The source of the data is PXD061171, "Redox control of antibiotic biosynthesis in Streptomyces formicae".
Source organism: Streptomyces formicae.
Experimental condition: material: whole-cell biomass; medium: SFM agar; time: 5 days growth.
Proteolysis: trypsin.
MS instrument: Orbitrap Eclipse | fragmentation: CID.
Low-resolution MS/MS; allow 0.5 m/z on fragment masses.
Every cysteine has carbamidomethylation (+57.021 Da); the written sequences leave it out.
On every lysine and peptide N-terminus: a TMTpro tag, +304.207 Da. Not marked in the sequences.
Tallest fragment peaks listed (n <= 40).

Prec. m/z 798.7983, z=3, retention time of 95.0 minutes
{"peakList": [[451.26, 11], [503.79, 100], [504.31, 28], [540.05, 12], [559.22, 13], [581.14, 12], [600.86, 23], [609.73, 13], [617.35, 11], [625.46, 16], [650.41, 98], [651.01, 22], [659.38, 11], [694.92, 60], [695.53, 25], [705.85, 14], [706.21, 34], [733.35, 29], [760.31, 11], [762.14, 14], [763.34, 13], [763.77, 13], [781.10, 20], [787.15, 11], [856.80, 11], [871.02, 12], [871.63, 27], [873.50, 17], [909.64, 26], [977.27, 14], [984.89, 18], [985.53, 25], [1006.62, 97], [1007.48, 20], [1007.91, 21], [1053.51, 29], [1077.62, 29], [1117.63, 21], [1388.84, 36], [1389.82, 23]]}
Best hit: ISGLDDVLTVAPPM(ox)LTK
ID confidence: 90%
Alternatives: none
Formula: C95[13C]14H186N20[15N]4O32S; Theoretical neutral mass: 2393.3737 Da; Precursor error: -0.3 ppm; Intensity explained: 56%; Bond coverage: 6 of 16; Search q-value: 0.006; Order not shown by the fragments: I1-L8, P13-T16
Assignments: y1 (451.26), y6++ (503.79), b8++ (559.22), b9-H2O++ (600.86), b9++ (609.73), b10-H2O++ (650.41), b10++ (659.38), b11++ (694.92), y5 (909.64), y6 (1006.62), y6 M+1 (1007.48), y7 (1077.62), b8 (1117.63), b11 (1388.84), b11 M+1 (1389.82)